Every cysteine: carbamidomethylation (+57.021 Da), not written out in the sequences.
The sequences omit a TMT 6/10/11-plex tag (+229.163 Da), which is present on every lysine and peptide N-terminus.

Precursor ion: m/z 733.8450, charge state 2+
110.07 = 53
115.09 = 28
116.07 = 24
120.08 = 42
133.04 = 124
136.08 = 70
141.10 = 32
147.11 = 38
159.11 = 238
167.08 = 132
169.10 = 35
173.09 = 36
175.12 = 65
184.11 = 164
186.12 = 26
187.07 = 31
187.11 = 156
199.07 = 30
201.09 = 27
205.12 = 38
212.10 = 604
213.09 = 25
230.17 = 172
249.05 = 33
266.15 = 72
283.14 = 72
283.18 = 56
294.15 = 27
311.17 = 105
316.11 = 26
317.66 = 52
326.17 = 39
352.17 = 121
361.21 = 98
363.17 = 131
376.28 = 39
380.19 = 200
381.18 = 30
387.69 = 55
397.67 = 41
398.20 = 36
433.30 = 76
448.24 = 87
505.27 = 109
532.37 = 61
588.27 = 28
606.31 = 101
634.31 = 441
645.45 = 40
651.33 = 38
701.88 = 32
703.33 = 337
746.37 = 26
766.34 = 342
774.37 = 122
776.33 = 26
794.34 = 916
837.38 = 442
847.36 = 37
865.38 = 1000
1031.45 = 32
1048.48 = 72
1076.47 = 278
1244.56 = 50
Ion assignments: 205.12 -> y2 +VS; 361.21 -> b1 +M; 448.24 -> b2 +S; 505.27 -> b3 +G; 634.31 -> b4 +E; 794.34 -> b5 +C; 865.38 -> b6 +A; 1076.47 -> b8 +PN; 187.11 -> y2-H2O; 776.33 -> b5-H2O; 847.36 -> b6-H2O; 1244.56 -> b10-H2O; 606.31 -> a4; 766.34 -> a5; 837.38 -> a6; 1048.48 -> a8; 283.14 -> int. APN; 311.17 -> int. PNV; 398.20 -> int. PNVS; 133.04 -> imm(C(cam)); 230.17 -> intact tag
Peptide call: MSGECAPNVSVS [0.99]
Modified residues: only the fixed ones | Chemical formula: C56[13C]4H100N15[15N]O22S2 | Mass error: +0.7 ppm | Intensity explained: 58% | Bonds covered: 8 of 11 | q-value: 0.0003 | Source protein: Keratin, type II cytoskeletal 1 (KRT1, P04264) | Protein positions: 493-504 | Organism: Homo sapiens | Precursor neutral mass: 1465.675 Da | Termini: one end was not made by the enzyme

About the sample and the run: The specimen is from Drosophila melanogaster. Sample details: extract: iPOND streptavidin pull-down of EdU-labelled nascent chromatin; multiplexed conditions: EdU pulse and thymidine chase replicates. The proteins underwent trypsin digestion. The peptide ions were fragmented by HCD.